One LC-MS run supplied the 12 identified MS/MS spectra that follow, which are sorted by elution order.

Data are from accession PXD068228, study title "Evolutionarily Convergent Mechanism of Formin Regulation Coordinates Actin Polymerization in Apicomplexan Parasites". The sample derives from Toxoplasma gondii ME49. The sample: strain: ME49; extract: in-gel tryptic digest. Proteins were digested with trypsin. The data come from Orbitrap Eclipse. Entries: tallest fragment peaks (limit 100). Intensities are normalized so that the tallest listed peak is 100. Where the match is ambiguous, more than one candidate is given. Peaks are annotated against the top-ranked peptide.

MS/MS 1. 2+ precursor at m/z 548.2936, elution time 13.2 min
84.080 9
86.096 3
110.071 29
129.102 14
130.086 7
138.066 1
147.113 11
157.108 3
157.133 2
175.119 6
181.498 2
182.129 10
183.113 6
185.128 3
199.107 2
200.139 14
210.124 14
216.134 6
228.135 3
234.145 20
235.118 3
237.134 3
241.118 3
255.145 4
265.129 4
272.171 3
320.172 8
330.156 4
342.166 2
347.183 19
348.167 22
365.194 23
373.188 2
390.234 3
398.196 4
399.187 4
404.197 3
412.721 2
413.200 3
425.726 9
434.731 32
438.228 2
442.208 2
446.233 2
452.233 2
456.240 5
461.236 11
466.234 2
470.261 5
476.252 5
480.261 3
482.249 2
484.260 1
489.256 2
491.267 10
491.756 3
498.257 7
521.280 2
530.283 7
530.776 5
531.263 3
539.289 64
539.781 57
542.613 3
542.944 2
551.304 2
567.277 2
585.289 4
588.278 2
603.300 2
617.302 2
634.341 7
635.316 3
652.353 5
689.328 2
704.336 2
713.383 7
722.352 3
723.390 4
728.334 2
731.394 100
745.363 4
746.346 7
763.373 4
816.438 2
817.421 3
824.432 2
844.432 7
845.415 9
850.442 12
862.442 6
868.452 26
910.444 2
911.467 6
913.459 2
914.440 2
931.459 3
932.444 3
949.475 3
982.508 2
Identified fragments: 147.113: y1 +K, 234.145: y2 +S, 634.341: y6, 731.394: y7 +P, 868.452: y8 +H, 434.731: y8++, 484.260: y9++ +V, 228.135: b2 +QV, 365.194: b3 +H, 862.442: b8, 949.475: b9 +S, 129.102: y1-H2O, 130.086: y1-NH3, 216.134: y2-H2O, 713.383: y7-H2O, 850.442: y8-H2O, 425.726: y8-H2O++, 210.124: b2-H2O, 347.183: b3-H2O, 348.167: b3-NH3, 844.432: b8-H2O, 845.415: b8-NH3, 931.459: b9-H2O, 932.444: b9-NH3, 466.234: b9-H2O++, 200.139: a2, 539.289: parent-H2O++, 539.781: parent-NH3++, 235.118: internal HP, 237.134: internal VH, 498.257: internal PETGI, 585.289: internal PETGIS, 84.080: imm. K-NH3, 86.096: imm. L/I, 110.071: imm. H
Match: QVHPETGISK
Reliability: 0.99
Calculated monoisotopic mass: 1094.5720 Da
Likely also present: LASTATAHAPR (2+), giving 175.119: y1, 185.128: b2, 272.171: y2, 551.304: y5, 652.353: y6, 723.390: y7, 824.432: b9, 911.467: y9, 982.508: y10

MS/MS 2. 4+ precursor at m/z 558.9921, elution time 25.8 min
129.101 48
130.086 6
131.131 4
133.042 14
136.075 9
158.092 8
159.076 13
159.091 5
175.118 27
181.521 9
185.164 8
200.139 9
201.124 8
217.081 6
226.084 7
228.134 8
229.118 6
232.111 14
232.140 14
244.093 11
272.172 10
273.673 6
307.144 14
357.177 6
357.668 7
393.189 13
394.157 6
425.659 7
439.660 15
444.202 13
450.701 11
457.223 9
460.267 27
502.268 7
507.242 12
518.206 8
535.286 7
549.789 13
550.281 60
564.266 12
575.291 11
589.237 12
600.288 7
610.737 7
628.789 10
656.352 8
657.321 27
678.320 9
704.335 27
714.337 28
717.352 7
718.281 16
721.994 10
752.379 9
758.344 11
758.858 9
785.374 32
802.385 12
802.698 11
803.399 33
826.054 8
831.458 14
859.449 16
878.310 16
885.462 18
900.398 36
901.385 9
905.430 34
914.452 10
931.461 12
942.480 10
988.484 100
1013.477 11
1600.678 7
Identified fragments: 307.144: y2 +C(cam)K, 444.202: y3 +H, 600.288: y5 +GV, 657.321: y6 +G, 714.337: y7 +G, 357.668: y7++, 785.374: y8 +A, 393.189: y8++, 900.398: y9 +D, 450.701: y9++, 1013.477: y10 +L, 507.242: y10++, 564.266: y11++ +N, 628.789: y12++ +E, 678.320: y13++ +V, 758.344: y14++ +C(cam), 518.206: b4, 589.237: b5 +A, 718.281: b6 +E, 878.310: b7 +C(cam), 439.660: b7++, 610.737: b10++ +VEN, 129.101: y1-H2O, 130.086: y1-NH3, 133.042: a1, 244.093: internal DAG, 357.177: internal ENL
Match: C(cam)DKNAEC(cam)VENLDAGGGVHC(cam)K
Reliability: 0.99
Calculated monoisotopic mass: 2231.9358 Da
Likely also present: KGQVEDWVR (2+), giving 175.118: y1, 460.267: y3, 575.291: y4, 704.335: y5, 803.399: y6, 931.461: y7, 988.484: y8

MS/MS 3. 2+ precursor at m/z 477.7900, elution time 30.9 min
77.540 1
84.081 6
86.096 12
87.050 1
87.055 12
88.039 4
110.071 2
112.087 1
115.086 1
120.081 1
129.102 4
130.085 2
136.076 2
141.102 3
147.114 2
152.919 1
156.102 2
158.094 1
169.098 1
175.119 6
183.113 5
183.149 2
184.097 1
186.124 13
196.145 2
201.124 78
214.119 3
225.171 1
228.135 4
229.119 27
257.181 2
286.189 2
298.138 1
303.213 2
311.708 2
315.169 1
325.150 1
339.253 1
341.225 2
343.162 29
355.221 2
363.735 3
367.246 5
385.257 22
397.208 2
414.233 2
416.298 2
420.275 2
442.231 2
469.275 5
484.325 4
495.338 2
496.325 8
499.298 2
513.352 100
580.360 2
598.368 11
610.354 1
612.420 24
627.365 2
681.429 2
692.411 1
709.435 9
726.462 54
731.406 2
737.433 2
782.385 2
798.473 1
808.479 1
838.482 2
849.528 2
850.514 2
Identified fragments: 147.114: y1 +K, 303.213: y2 +R, 416.298: y3 +L, 513.352: y4 +P, 257.181: y4++, 612.420: y5 +V, 726.462: y6 +N, 363.735: y6++, 420.275: y7++ +L, 229.119: b2 +DL, 343.162: b3 +N, 442.231: b4 +V, 129.102: y1-H2O, 130.085: y1-NH3, 286.189: y2-NH3, 495.338: y4-H2O, 496.325: y4-NH3, 709.435: y6-NH3, 355.221: y6-NH3++, 325.150: b3-H2O, 88.039: a1, 201.124: a2, 315.169: a3, 414.233: a4, 469.275: parent-NH3++, 186.124: internal NV-CO, 214.119: internal NV, 228.135: internal LN, 367.246: internal PLR, 84.081: imm. K-NH3, 86.096: imm. L/I, 87.055: imm. N, 112.087: imm. R-NH3
Match: DLNVPLRK
Reliability: 0.99
Calculated monoisotopic mass: 953.5658 Da

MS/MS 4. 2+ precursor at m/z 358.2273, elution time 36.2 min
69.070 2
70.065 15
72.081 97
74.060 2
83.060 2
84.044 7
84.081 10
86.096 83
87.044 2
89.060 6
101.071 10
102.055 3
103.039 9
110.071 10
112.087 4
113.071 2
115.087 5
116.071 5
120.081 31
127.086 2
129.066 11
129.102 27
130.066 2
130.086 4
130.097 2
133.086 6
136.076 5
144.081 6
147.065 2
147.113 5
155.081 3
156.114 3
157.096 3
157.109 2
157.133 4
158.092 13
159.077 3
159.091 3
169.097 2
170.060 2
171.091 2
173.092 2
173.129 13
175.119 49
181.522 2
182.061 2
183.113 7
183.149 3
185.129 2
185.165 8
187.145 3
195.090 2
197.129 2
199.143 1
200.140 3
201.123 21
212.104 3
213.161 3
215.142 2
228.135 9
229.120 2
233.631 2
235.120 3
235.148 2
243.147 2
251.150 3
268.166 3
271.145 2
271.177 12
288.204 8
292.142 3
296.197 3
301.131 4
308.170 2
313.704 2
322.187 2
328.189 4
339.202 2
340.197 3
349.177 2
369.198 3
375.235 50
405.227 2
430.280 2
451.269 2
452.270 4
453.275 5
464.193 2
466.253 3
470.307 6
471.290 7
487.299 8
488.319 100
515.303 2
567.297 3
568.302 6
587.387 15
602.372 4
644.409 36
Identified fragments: 175.119: y1 +R, 288.204: y2 +L, 375.235: y3 +S, 488.319: y4 +L, 587.387: y5 +V, 644.409: y6 +G, 129.066: b2 +AG, 228.135: b3 +V, 157.109: y1-H2O, 158.092: y1-NH3, 271.177: y2-NH3, 470.307: y4-H2O, 471.290: y4-NH3, 313.704: y6-H2O++, 101.071: a2, 200.140: a3, 129.102: internal GV-CO, 157.096: internal GV, 173.129: internal LS-CO, 183.113: internal LS-H2O, 185.165: internal VL-CO, 201.123: internal LS, 213.161: internal VL, 72.081: imm. V, 86.096: imm. L/I, 112.087: imm. R-NH3
Match: AGVLSLR
Reliability: 0.99
Calculated monoisotopic mass: 714.4388 Da

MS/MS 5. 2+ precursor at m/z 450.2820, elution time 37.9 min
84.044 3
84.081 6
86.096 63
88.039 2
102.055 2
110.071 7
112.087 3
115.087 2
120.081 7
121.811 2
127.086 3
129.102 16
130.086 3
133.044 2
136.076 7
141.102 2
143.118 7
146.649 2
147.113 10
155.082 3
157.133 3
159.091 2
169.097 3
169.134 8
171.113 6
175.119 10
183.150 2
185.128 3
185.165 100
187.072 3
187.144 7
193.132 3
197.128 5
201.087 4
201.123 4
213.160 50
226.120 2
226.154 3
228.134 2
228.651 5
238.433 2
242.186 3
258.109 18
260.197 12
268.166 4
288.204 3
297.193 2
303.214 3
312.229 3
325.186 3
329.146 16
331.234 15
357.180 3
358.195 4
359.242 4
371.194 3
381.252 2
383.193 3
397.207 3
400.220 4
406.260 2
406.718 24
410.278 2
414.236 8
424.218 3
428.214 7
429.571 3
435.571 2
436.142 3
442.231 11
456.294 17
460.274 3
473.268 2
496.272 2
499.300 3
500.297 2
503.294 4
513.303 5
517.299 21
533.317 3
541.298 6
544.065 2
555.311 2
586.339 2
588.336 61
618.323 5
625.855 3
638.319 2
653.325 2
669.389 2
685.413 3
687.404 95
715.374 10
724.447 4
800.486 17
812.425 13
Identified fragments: 147.113: y1 +K, 260.197: y2 +L, 331.234: y3 +A, 460.274: y4 +E, 517.299: y5 +G, 588.336: y6 +A, 687.404: y7 +V, 800.486: y8 +L, 213.160: b2 +VL, 312.229: b3 +V, 129.102: y1-H2O, 130.086: y1-NH3, 242.186: y2-H2O, 669.389: y7-H2O, 185.165: a2, 143.118: internal VA-CO, 157.133: internal AL-CO, 171.113: internal VA, 185.128: internal AL, 187.072: internal GE, 201.087: internal EA, 228.134: internal VAG, 258.109: internal AGE, 329.146: internal AGEA, 357.180: internal VAGE, 371.194: internal GEAL, 84.044: imm. E-H2O, 84.081: imm. K-NH3, 86.096: imm. L/I, 102.055: imm. E
Match: VLVAGEALK
Reliability: 0.99
Calculated monoisotopic mass: 898.5488 Da
Likely also present: VGPVALPPDAEKR (3+), giving 175.119: y1, 303.214: y2, 503.294: y4, 618.323: y5, 715.374: y6, 812.425: y7

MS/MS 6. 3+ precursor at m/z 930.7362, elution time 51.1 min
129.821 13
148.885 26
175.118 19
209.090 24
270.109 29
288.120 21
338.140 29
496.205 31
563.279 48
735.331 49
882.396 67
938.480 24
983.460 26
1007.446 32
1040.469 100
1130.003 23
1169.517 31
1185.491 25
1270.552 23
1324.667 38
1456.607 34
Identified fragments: 175.118: y1 +R, 563.279: y5, 735.331: y7 +GD, 882.396: y8 +F, 983.460: y9 +T, 1040.469: y10 +G, 1169.517: y11 +E, 1270.552: y12 +T, 1456.607: y14 +GE, 1130.003: y22-H2O++, 209.090: b2-H2O, 338.140: b3-H2O, 496.205: b5-H2O, 270.109: internal EGT-H2O, 288.120: internal EGT
Match: EPEGTPADHEGTLGETEGTFGDTEGTR
Reliability: 0.90
Calculated monoisotopic mass: 2789.1900 Da

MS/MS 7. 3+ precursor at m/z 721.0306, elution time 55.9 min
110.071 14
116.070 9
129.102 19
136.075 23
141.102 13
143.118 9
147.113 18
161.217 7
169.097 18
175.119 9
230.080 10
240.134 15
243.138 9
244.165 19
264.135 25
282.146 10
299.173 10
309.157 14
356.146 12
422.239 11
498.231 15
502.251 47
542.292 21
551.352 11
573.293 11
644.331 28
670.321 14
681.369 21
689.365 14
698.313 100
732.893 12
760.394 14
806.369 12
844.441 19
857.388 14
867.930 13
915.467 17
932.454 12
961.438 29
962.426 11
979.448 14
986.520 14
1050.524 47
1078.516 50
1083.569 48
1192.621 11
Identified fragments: 147.113: y1 +K, 502.251: y4 +PEE, 573.293: y5 +A, 644.331: y6 +A, 844.441: y8 +SL, 986.520: y10 +AA, 1083.569: y11 +P, 542.292: y11++, 498.231: b4, 698.313: b6 +AE, 979.448: b9 +PPS, 1078.516: b10 +V, 129.102: y1-H2O, 961.438: b9-H2O, 962.426: b9-NH3, 670.321: a6, 1050.524: a10, 141.102: internal PA-CO, 169.097: internal PA, 240.134: internal PAA, 264.135: internal PPS-H2O, 282.146: internal PPS, 356.146: internal PEE
Match: REPDAEPPSVPAASLAAPEEK
Reliability: 0.99
Calculated monoisotopic mass: 2160.0699 Da

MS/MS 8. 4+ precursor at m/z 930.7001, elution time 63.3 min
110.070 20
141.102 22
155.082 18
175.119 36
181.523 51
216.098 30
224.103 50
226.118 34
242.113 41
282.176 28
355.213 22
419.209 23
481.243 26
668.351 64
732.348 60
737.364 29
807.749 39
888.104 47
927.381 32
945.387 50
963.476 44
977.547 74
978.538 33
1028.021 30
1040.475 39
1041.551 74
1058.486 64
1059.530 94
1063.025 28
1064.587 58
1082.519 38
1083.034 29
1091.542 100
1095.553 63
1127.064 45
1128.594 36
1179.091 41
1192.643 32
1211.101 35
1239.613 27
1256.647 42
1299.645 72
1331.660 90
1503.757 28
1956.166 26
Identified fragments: 175.119: y1 +R, 419.209: y3 +PM(ox), 732.348: y6 +GQQ, 1041.551: y9 +PLV, 1128.594: y10 +S, 1256.647: y11 +Q, 963.476: y18++, 1063.025: y20++ +AQ, 1091.542: y21++ +G, 1127.064: y22++ +A, 1211.101: y24++ +PA, 807.749: y24+++, 1239.613: y25++ +G, 1331.660: y27++ +PS, 888.104: y27+++, 1082.519: y34+++, 216.098: b2 +SQ, 945.387: b11, 1058.486: b12 +L, 668.351: y6-CH4SO, 1064.587: y10-CH4SO, 1192.643: y11-CH4SO, 1083.034: y21-NH3++, 927.381: b11-H2O, 1040.475: b12-H2O, 155.082: internal GP, 224.103: internal SGP-H2O, 226.118: internal QP, 242.113: internal SGP, 481.243: internal PSGPAA, 110.070: imm. H
Match: SQDGSASSGPALPSGPAAGAQSASLSSHQSPLVGQQPM(ox)R
Reliability: 0.90
Calculated monoisotopic mass: 3718.7605 Da

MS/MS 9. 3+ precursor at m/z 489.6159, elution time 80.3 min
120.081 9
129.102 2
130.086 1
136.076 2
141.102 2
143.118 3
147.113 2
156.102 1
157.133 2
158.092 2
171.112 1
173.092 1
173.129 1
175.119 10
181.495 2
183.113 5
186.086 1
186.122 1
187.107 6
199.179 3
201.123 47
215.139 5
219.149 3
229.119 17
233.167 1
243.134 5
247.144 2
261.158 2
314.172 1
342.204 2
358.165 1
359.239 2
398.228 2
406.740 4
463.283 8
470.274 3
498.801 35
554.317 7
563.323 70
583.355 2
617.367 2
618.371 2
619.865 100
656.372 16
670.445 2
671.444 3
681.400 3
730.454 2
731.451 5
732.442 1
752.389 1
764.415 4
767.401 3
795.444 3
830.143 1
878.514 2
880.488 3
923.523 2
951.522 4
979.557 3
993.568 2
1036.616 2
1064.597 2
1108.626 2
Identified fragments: 175.119: y1 +R, 359.239: y3 +LA, 656.372: y6 +PAE, 406.740: y7++ +R, 463.283: y8++ +I, 498.801: y9++ +A, 563.323: y10++ +E, 619.865: y11++ +L, 229.119: b2 +DL, 342.204: b3 +L, 979.557: b9, 158.092: y1-NH3, 470.274: y4-H2O, 795.444: y7-NH3, 398.228: y7-NH3++, 554.317: y10-H2O++, 201.123: a2, 215.139: internal LE-CO, 243.134: internal LE, 314.172: internal LEA
Match: DLLEAIRPAELAR
Reliability: 0.99
Calculated monoisotopic mass: 1465.8253 Da

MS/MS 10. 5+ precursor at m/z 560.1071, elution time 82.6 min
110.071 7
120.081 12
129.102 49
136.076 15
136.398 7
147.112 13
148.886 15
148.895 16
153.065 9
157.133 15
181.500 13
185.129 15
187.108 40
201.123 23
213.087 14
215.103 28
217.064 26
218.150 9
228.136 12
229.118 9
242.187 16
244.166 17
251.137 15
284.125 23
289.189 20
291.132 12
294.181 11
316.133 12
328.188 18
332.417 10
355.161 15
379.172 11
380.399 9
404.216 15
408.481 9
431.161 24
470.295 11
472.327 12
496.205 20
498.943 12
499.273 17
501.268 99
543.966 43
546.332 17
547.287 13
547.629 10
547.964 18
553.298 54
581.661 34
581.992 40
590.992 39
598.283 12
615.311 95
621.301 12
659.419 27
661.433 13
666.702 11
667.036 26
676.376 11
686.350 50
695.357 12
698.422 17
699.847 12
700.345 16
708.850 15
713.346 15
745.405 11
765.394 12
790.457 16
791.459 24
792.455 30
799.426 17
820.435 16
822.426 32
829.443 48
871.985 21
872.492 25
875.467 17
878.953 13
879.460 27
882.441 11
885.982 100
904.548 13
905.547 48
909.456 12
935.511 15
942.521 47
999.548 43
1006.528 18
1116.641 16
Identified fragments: 147.112: y1 +K, 218.150: y2 +A, 289.189: y3 +A, 404.216: y4 +D, 501.268: y5 +P, 251.137: y5++, 615.311: y6 +N, 686.350: y7 +A, 799.426: y8 +L, 242.187: b2 +LK, 470.295: b4 +LD, 1116.641: b10, 498.943: b14+++, 829.443: b15++ +Y, 553.298: b15+++, 885.982: b16++ +L, 590.992: b16+++, 942.521: b17++ +I, 999.548: b18++ +N, 666.702: b18+++, 129.102: y1-H2O, 201.123: y2-NH3, 598.283: y6-NH3, 820.435: b15-H2O++, 157.133: internal LA-CO, 185.129: internal LA, 213.087: internal PD, 228.136: internal IN, 229.118: internal LD, 284.125: internal GPE, 355.161: internal PDAA, 379.172: internal PHGS, 110.071: imm. H, 136.076: imm. Y, 667.036: b18+++ iso1
Match: LKLDGPEHILPHGSYLINLANPDAAK
Reliability: 0.99
Calculated monoisotopic mass: 2795.4970 Da

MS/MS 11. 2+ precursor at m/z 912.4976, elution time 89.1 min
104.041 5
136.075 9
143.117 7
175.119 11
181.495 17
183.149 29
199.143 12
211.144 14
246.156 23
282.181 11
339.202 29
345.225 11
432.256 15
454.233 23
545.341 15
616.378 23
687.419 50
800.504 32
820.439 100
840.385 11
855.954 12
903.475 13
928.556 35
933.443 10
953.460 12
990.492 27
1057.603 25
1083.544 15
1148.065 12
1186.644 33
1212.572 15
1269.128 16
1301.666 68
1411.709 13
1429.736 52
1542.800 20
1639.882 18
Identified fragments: 175.119: y1 +R, 345.225: y3 +GI, 432.256: y4 +S, 545.341: y5 +L, 616.378: y6 +A, 687.419: y7 +A, 800.504: y8 +I, 928.556: y9 +Q, 1057.603: y10 +E, 1186.644: y11 +E, 1301.666: y12 +D, 1429.736: y13 +Q, 1542.800: y14 +L, 1639.882: y15 +P, 820.439: y15++, 855.954: y16++ +A, 282.181: b3 +LAP, 1411.709: y13-H2O, 183.149: internal PL-CO, 211.144: internal PL, 339.202: internal PLQ, 454.233: internal PLQD
Match: LAPLQDEEQIAALSGIR
Reliability: 0.99
Calculated monoisotopic mass: 1822.9789 Da

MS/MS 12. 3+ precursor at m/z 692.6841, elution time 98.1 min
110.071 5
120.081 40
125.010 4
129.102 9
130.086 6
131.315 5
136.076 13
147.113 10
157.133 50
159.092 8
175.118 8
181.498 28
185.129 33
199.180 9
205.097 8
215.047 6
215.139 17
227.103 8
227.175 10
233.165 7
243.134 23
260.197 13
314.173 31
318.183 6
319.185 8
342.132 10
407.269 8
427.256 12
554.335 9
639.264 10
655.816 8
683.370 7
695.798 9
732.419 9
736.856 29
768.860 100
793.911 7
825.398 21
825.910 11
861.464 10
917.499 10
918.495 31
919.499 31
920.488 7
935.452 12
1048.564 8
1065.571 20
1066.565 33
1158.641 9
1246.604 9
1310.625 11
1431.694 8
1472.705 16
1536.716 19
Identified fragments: 147.113: y1 +K, 260.197: y2 +L, 407.269: y3 +F, 554.335: y4 +F, 935.452: y7 +DEH, 1048.564: y8 +L, 1310.625: y10 +DM(ox), 655.816: y10++, 1536.716: y12 +PE, 768.860: y12++, 825.398: y13++ +L, 185.129: b2 +AI, 314.173: b3 +E, 427.256: b4 +L, 129.102: y1-H2O, 130.086: y1-NH3, 1472.705: y12-CH4SO, 736.856: y12-CH4SO++, 157.133: a2, 199.180: internal LL-CO, 215.139: internal IE-CO, 227.103: internal PE, 227.175: internal LL, 243.134: internal IE, 342.132: internal PED, 110.071: imm. H, 120.081: imm. F
Match: AIELLPEDM(ox)LDEHFFLK
Reliability: 0.99
Calculated monoisotopic mass: 2075.0285 Da